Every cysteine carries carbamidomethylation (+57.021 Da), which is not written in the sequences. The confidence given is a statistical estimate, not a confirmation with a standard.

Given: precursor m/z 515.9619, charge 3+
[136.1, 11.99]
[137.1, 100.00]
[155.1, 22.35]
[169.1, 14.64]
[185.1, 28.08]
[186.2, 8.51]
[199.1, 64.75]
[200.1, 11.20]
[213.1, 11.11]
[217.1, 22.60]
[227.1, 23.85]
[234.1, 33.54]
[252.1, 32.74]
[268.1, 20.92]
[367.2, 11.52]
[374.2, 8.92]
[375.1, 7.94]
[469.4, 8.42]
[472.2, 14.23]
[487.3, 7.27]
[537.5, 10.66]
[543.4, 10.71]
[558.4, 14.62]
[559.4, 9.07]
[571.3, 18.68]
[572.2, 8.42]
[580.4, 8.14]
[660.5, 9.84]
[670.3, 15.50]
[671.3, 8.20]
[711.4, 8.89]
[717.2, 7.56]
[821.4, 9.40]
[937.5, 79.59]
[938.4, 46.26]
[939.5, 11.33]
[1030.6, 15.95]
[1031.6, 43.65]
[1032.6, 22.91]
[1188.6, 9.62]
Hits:
1. ILMDK[Label:13C(6)15N(2)]PEMNVVLK[Label:13C(6)15N(2)], 0.99
Molecular formula: C56[13C]12H120N12[15N]4O19S2
Calculated mass: 1544.8641 Da
Mass error: -0.2 ppm
From protein: Puromycin-sensitive aminopeptidase (NPEPPS, P55786)
Species: Homo sapiens
Observed mass: 1544.864 Da
Fragment assignments: 155.1 is y1, 268.1 is y2, 367.2 is y3, 234.1 is y4(2+), 580.4 is y5, 711.4 is y6, 937.5 is y8, 469.4 is y8(2+), 537.5 is y9(2+), 1188.6 is y10, 660.5 is y11(2+), 717.2 is y12(2+), 227.1 is b2, 137.1 is y1-H2O, 199.1 is a2, 938.4 is y8 isotope

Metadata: The sample derives from Homo sapiens. Data were collected on Orbitrap Fusion. Fragment masses are of low resolution, good to about 0.5 m/z.